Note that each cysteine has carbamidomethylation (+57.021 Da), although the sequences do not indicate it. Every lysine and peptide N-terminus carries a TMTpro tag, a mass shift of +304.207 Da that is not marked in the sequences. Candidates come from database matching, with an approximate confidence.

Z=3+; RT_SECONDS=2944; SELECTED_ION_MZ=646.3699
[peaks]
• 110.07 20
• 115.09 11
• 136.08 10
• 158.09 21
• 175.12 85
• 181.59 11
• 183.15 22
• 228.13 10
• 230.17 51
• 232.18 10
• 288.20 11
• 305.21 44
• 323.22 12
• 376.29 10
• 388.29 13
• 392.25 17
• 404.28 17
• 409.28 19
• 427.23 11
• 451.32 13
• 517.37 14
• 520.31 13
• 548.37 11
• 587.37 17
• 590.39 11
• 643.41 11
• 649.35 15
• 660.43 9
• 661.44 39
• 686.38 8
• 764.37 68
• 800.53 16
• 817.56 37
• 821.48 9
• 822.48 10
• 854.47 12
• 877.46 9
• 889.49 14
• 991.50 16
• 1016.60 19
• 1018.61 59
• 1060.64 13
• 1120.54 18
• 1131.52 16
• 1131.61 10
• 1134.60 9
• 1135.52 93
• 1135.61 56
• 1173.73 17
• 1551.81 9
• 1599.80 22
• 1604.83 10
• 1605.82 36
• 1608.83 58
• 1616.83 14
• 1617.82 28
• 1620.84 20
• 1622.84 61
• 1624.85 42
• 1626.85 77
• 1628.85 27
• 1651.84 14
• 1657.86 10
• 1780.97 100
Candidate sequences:
* SQEDLNEPIKR, probability 99%
Modified residues: only the fixed ones
Mass error: +0.2 ppm
Cleavages seen: 8 of 10
Source protein: CLIP-associating protein 1 (Clasp1, Q80TV8)
Location: 1193-1203
Measured neutral mass: 1936.088 Da
Order not fixed by the main ion series: P8-K10
Labelled peaks: 175.12 y1, 764.37 b4, 305.21 cleaved tag, 817.56 y4, 158.09 y1-NH3, 409.28 y4++, 1120.54 b7, 587.37 y7++, 392.25 b1, 1173.73 y7, 800.53 y4-NH3, 991.50 b6, 649.35 b3, 1060.64 y6, 520.31 b2, 590.39 y2-NH3, 877.46 b5

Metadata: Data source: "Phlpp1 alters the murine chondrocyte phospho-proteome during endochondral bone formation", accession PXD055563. The sample comes from Mus musculus. Sample conditions: material: chondrocytes; extract: total protein (unenriched); fraction: 08. Digest: trypsin. What were the spectra measured on? Orbitrap Fusion Lumos.